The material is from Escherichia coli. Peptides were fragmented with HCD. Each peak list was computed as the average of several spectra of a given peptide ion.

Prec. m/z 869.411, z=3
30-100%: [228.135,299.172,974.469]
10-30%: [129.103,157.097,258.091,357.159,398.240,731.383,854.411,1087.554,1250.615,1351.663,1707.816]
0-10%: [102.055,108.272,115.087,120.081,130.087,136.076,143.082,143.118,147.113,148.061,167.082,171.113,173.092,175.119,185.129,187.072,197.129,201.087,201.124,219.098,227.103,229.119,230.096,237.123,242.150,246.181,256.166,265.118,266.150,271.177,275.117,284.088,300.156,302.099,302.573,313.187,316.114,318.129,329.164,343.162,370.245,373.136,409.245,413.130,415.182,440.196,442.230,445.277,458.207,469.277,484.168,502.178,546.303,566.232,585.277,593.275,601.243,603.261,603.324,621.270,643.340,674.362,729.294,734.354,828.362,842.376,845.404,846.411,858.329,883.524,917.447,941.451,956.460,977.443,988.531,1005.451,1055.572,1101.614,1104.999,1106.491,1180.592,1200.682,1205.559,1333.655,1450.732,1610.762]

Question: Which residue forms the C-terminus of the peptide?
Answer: Lysine, i.e. K.

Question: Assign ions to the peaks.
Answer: 147.113 y(1) | 246.181 y(2) | 409.245 y(3) | 546.303 y(4) | 603.324 y(5) | 674.362 y(6) | 731.383 y(7) | 846.411 y(8) | 917.447 y(9) | 974.469 y(10) | 1087.554 y(11) | 1250.615 y(12) | 1351.663 y(13) | 1450.732 y(14) | 1610.762 y(15) | 1707.816 y(16) | 854.411 y(16)++ | 1104.999 y(21)++ | 157.097 b(1) | 228.135 b(2) | 299.172 b(3) | 398.240 b(4) | 469.277 b(5) | 130.087 y(1)-NH3 | 956.460 y(10)-H2O | 1333.655 y(13)-H2O | 845.404 y(16)-H2O++ | 129.103 a(1) | 271.177 a(3) | 370.245 a(4) | 115.087 AA-CO internal | 143.082 AA internal | 143.118 AV-CO internal | 171.113 AV internal | 173.092 AE-CO internal | 187.072 GE internal | 201.087 AE internal | 201.124 VT internal | 227.103 EP internal | 230.096 PC(cam)-CO internal | 237.123 TY-CO internal | 242.150 AAV internal | 258.091 PC(cam) internal | 265.118 TY internal | 284.088 EDG-H2O internal | 300.156 VAE internal | 302.099 EDG internal | 313.187 AAVA internal | 316.114 AED internal | 357.159 PC(cam)V internal | 373.136 AEDG internal | 415.182 VAED internal | 458.207 PC(cam)VT internal | 621.270 PC(cam)VTY internal | 734.354 PC(cam)VTYI internal | 102.055 immonium E | 136.076 immonium Y

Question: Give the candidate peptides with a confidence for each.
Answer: (carb)-IAAVAEDGEPC(cam)VTYIGADGAGHYVK [0.99]

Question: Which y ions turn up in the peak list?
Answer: y1, y2, y3, y4, y5, y6, y7, y8, y9, y10, y11, y12, y13, y14, y15, y16 and y21.

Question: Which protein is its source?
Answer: 6-phosphogluconate dehydrogenase, decarboxylating (gnd, P00350), residues 159 to 183.